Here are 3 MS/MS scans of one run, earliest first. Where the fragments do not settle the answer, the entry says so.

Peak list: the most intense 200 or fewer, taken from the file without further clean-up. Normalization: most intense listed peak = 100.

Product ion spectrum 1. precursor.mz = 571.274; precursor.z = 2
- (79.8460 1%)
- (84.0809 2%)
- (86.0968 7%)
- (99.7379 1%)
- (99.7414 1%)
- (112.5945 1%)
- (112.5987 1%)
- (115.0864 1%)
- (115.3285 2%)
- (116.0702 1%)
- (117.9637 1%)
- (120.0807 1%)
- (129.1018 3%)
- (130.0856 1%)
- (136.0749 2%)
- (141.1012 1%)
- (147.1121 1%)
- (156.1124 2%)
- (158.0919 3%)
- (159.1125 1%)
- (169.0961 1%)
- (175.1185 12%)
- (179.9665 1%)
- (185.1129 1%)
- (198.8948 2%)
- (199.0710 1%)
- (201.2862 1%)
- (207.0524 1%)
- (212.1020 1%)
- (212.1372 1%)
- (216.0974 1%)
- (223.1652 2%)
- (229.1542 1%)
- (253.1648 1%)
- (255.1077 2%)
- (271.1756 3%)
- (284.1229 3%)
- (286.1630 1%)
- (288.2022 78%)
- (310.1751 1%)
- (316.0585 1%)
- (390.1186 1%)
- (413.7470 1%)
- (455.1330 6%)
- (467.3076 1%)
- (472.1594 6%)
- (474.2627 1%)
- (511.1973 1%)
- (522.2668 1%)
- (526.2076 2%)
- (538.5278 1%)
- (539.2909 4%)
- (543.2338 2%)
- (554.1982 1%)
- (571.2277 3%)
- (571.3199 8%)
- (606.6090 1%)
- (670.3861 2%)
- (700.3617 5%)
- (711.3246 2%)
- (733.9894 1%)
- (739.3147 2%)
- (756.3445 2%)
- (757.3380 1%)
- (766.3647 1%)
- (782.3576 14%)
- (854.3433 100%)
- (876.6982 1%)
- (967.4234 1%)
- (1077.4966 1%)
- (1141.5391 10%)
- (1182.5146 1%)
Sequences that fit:
1) C[+39.9949]GDRVPADIR 35%
Neutral mass: 1140.533 Da
Annotated peaks: immonium L/I (86.10), internal PA-CO (141.10), y1-NH3 (158.09), internal PA (169.10), y1 (175.12), y2-NH3 (271.18), internal PAD (284.12), y5++ (286.16), y2 (288.20), b3 (316.06), y7++ (413.75), b4-NH3 (455.13), b4 (472.16), y4 (474.26), b5-NH3 (554.20), y6 (670.39), a7 (711.32), b7 (739.31), b8 (854.34), b9 (967.42), precursor (1141.54)

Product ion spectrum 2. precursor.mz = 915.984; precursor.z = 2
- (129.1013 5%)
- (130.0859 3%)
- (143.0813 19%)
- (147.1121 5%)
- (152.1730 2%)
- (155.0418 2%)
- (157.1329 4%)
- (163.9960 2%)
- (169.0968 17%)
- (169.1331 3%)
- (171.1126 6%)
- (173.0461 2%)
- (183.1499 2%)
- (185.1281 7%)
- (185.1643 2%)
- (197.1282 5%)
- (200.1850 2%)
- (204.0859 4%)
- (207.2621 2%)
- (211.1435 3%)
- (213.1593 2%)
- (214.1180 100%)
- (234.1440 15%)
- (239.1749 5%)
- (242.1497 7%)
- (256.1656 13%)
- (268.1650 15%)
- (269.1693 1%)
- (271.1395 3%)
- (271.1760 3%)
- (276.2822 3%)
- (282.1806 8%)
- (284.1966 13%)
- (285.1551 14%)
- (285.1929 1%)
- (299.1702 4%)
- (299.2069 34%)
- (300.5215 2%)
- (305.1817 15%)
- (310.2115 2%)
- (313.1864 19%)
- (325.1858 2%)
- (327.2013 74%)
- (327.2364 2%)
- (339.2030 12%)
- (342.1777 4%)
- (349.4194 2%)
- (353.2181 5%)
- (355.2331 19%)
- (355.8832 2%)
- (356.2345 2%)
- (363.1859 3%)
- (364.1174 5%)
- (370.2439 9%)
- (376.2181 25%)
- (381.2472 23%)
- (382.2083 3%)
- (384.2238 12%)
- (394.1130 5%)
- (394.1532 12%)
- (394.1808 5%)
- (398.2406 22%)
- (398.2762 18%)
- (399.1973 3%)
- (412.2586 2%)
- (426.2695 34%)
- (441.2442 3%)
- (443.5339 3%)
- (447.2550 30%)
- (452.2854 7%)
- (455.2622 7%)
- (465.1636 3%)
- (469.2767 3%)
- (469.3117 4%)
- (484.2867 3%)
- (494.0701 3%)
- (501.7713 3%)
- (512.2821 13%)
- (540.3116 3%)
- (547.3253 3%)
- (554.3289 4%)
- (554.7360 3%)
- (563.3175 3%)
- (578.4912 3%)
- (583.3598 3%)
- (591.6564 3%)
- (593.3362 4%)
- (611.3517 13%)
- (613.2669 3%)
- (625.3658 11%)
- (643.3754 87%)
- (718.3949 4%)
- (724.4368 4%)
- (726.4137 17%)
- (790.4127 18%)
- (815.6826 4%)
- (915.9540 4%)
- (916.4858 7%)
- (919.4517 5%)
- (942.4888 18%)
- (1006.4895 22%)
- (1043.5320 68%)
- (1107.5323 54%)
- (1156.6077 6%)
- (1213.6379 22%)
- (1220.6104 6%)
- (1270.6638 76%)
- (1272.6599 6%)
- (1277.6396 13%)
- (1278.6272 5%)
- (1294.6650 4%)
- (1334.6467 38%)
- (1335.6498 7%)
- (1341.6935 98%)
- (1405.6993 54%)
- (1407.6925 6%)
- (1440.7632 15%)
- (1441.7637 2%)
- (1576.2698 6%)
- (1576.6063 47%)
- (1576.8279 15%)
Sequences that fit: unknown
Neutral mass: 1829.953 Da

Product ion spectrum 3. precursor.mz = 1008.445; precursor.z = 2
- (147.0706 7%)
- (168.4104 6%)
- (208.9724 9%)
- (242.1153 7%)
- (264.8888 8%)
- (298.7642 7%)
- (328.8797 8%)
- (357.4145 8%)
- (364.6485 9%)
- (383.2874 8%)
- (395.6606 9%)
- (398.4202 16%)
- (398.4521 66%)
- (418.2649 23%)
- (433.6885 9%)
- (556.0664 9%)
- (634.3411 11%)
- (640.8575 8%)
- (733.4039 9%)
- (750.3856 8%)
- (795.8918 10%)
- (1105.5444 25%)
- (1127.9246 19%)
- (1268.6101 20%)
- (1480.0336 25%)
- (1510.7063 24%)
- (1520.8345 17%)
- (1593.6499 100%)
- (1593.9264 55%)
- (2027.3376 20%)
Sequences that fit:
1) AESM[+15.9949]ANQYEQDVTN[+0.9840]SIAK 90%
Chemical formula: C82H130N22O35S
Calculated monoisotopic mass: 2014.8790 Da
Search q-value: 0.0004
From protein: ATP synthase subunit b (G4VJX8)
Neutral mass: 2014.875 Da
Annotated peaks: y4 (418.26), y6 (634.34), y7 (733.40), y10 (1105.54), y11 (1268.61), y13 (1510.71)

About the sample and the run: The sample originates from Schistosoma mansoni. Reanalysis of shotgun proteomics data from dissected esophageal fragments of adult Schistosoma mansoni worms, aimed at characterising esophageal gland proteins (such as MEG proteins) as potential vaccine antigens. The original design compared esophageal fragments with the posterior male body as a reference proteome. Conditions of this sample: material: esophageal fragment of adult worm; time: adult, 45 days after mouse infection. Digestion: trypsin. The peptides were measured on Q Exactive HF.